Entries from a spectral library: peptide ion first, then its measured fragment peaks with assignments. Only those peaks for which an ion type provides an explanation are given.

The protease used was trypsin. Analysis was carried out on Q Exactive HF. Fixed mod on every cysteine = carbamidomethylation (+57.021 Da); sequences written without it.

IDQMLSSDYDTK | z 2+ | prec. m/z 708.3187
129.10 100 y1-H2O
136.08 89 imm Y
147.11 53 y1
248.16 51 y2
201.12 45 a2
101.07 44 imm Q
815.34 42 y7
357.18 41 b3
928.42 38 y8
130.09 34 y1-NH3
229.12 29 b2
526.25 15 y4
1059.45 13 y9
728.30 11 y6
1302.54 9 y11
375.13 9 int. DQM
Reliability: 0.99

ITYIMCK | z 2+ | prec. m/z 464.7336
86.10 100 imm L/I
136.08 33 imm Y
187.14 18 a2
307.14 18 y2
438.18 16 y3
129.10 15 y1-H2O
147.11 12 y1
84.08 10 imm K-NH3
215.14 8 b2
74.06 7 imm T
130.09 6 y1-NH3
551.26 5 y4
197.13 4 b2-H2O
104.05 3 imm M
378.20 3 b3
815.37 2 y6
289.13 2 y2-H2O
Reliability: 0.99

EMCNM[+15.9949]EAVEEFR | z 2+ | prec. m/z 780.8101
580.27 100 y4
750.37 91 y6
133.04 81 imm C(cam)
879.42 75 y7
322.19 74 y2
175.12 69 y1
679.34 58 y5
451.23 44 y3
233.09 42 a2
120.08 25 imm F
403.11 23 b3-H2O
1026.45 20 y8
664.18 11 b5-H2O
Reliability: 0.99

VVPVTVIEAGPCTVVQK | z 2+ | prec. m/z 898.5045
888.46 100 y8
1201.61 75 y11
298.18 71 int. PVT
959.50 69 y9
1088.54 63 y10
397.24 60 int. VPVT
280.16 57 int. PVT-H2O
831.44 54 y7
1401.74 32 y13
129.10 27 y1-H2O
510.33 26 int. PVTVI
1300.68 26 y12
296.20 25 b3
199.14 23 b2
147.11 23 y1
577.37 22 b6-H2O
258.14 21 y2-NH3
171.15 19 a2
374.24 19 y3
813.43 19 y7-H2O
130.09 15 y1-NH3
275.17 11 y2
478.30 11 b5-H2O
496.31 10 b5
639.37 10 int. PVTVIE
1070.52 10 y10-H2O
371.19 9 int. IEAG
257.16 7 y2-H2O
692.37 7 y13-H2O++
Reliability: 0.99

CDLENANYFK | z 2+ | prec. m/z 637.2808
136.08 100 imm Y
276.06 88 b2
120.08 86 imm F
129.10 82 y1-H2O
147.11 56 y1
133.04 44 a1
130.09 33 y1-NH3
867.40 31 y7-H2O
756.37 28 y6
102.06 24 imm E
294.18 24 y2
389.15 21 b3
885.41 20 y7
571.29 12 y4
457.25 10 y3
642.32 8 y5
361.15 7 a3
248.07 6 a2
349.15 6 int. ANY
Reliability: 0.99